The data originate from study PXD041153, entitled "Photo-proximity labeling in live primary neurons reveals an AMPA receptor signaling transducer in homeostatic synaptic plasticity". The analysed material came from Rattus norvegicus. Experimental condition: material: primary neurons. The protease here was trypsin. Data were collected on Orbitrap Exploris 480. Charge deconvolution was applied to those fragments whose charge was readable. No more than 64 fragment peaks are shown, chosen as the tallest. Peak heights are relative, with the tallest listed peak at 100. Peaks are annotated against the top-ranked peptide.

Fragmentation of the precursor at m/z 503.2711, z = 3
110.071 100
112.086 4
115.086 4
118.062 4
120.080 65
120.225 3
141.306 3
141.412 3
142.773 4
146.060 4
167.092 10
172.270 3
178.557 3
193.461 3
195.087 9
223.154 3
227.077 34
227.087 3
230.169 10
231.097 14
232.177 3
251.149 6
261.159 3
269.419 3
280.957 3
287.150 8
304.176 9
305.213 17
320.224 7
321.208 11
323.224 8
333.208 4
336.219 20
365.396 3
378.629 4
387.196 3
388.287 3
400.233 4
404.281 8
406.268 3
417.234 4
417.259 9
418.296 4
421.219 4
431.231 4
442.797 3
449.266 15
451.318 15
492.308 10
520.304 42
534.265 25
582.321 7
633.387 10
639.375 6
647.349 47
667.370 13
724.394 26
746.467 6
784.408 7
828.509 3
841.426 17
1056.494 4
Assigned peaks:
H immonium	110.071
R-NH3 immonium	112.086
F immonium	120.080
internal-GH-CO	167.092
internal-GH	195.087
internal-HL-CO	223.154
y2	231.097
internal-HL	251.149
internal-LF	261.159
internal-FR	304.176
intact tag	305.213
y3	387.196
internal-LFR	417.259
y7 2+	421.219
b6 2+	431.231
b2	449.266
a3	492.308
b3	520.304
y4	534.265
a4	639.375
y5	647.349
b4	667.370
b5	724.394
y6	784.408
y7	841.426
Proposed sequence: [+304.2071]-SGAFGHLFRPD
Conf.: very high
Modifications: a TMTpro tag on the N-terminus; Molecular formula: C63[13C]7H103N17[15N]2O18; Monoisotopic mass: 1506.7904 Da; Bonds covered: 8 of 10; Protein: Tubulin beta-3 chain (Tubb3, Q4QRB4); Organism: Rattus norvegicus; Cleavage: one end was not made by the enzyme; Order not shown by the fragments: S1-G2, P10-D11